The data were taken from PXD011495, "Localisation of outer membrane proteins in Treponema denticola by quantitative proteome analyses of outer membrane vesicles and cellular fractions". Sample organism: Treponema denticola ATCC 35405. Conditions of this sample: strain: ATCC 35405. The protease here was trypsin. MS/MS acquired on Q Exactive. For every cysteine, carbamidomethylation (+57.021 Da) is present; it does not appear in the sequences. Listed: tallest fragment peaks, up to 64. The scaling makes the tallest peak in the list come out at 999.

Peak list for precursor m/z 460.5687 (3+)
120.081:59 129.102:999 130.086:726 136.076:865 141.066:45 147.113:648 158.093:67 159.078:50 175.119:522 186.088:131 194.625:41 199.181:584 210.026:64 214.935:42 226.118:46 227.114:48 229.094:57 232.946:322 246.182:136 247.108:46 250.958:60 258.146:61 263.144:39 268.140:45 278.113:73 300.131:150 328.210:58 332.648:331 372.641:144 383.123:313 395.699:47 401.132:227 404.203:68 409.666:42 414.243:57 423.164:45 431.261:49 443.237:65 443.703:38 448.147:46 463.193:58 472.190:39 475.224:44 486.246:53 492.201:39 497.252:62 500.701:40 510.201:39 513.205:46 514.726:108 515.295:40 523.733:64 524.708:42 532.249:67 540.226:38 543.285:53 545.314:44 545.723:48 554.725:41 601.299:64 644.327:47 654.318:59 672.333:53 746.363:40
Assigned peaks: y1 at 147.113; y2 at 246.182; y4 at 431.261; b3 at 414.243; b4 at 543.285; b5 at 672.333; b7^2+ at 475.224; b8^2+ at 532.249; y1-H2O at 129.102; y1-NH3 at 130.086; b2-H2O at 268.140; b4-H2O^2+ at 263.144; b5-H2O at 654.318; b8-NH3^2+ at 523.733; a4 at 515.295; NNA internal at 300.131; YNNA internal at 463.193; Y immonium at 136.076
ID: [+42.0106]-SRKEEYNNAVK
Conf.: possible, 45%
Runners-up: SRK[+42.0106]EEYNNAVK, unlikely, 5%; other, possible, 50%
Localization is not certain.
Neutral mass: 1378.684 Da